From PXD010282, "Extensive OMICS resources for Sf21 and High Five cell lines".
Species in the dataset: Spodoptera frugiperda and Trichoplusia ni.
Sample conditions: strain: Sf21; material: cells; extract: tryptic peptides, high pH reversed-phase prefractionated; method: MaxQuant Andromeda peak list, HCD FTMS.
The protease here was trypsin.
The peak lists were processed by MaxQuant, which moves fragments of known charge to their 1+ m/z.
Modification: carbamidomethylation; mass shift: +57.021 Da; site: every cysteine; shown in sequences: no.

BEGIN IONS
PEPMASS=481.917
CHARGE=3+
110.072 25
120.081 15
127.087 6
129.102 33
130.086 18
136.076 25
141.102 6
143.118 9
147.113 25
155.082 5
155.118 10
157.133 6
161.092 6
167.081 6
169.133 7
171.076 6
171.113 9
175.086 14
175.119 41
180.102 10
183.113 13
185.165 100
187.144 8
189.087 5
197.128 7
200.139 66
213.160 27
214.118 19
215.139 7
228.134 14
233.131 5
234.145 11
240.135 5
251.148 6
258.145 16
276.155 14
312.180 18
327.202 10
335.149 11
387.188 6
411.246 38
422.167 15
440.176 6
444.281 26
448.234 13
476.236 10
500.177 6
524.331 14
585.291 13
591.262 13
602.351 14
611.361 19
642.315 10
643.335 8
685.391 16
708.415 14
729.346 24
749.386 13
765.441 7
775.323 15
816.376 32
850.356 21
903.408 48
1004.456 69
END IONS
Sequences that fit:
#1 IVNITSSSGHLCR (very high, 99%)
Theoretical neutral mass: 1442.7300 Da | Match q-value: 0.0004 | Observed mass: 1442.729 Da | Order taken from the database: I1-V2
Ion assignments: y(1) 175.119, y(2) 335.149, y(3) 448.234, y(4) 585.291, y(5) 642.315, y(6) 729.346, y(7) 816.376, y(8) 903.408, y(9) 1004.456, b(2) 213.160, b(3) 327.202, a(2) 185.165, imm. H 110.072